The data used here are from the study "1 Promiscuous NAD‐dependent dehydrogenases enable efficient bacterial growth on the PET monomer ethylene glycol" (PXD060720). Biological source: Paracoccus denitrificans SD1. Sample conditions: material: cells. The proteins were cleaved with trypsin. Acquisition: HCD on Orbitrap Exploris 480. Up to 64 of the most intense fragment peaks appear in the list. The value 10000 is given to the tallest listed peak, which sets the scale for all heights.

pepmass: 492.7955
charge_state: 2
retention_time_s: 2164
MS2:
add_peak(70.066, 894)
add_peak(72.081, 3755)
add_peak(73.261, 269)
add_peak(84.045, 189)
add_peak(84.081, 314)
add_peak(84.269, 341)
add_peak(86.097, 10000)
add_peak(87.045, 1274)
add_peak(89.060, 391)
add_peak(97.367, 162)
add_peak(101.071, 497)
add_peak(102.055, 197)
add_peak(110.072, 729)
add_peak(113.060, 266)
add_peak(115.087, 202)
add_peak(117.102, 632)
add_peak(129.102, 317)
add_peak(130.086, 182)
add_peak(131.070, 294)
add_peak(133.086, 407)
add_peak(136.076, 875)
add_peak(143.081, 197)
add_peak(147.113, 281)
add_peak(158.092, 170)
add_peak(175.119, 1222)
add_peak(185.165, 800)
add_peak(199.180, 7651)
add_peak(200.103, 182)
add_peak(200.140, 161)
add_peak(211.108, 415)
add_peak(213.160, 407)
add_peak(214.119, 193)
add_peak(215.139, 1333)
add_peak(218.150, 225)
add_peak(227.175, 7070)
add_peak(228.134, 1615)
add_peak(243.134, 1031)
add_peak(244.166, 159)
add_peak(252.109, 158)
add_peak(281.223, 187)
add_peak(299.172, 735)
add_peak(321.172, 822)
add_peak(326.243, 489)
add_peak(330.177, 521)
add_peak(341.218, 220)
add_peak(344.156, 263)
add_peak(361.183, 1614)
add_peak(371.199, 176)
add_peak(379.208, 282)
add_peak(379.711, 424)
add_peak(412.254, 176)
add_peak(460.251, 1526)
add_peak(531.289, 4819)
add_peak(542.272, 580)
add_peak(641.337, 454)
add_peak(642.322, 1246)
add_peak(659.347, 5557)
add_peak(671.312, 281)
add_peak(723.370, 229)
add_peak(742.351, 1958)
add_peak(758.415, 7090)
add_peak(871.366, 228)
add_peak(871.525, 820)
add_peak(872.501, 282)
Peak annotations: V immonium (72.08) | E-H2O immonium (84.05) | L/I immonium (86.10) | Q immonium (101.07) | E immonium (102.06) | y1-NH3 (158.09) | y1 (175.12) | internal LV-CO (185.17) | a2 (199.18) | internal QA (200.10) | internal VQ-CO (200.14) | internal LV (213.16) | b2 (227.18) | internal VQ (228.13) | internal VQA (299.17) | y6-H2O²⁺ (321.17) | b3 (326.24) | y6²⁺ (330.18) | internal LVQ (341.22) | y3-NH3 (344.16) | y3 (361.18) | y7-NH3²⁺ (371.20) | y7²⁺ (379.71) | internal LVQA (412.25) | y4 (460.25) | y5 (531.29) | y6-H2O (641.34) | y6-NH3 (642.32) | y6 (659.35) | y7 (758.42)
Proposed sequence: LLVQAVGER - 99%
Mods: none; Elemental formula: C43H77N13O13; Theoretical neutral mass: 983.5764 Da; Share of listed intensity explained: 79%; Bond coverage: 6 of 8; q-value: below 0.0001; Species: Paracoccus denitrificans; Measured neutral mass: 983.576 Da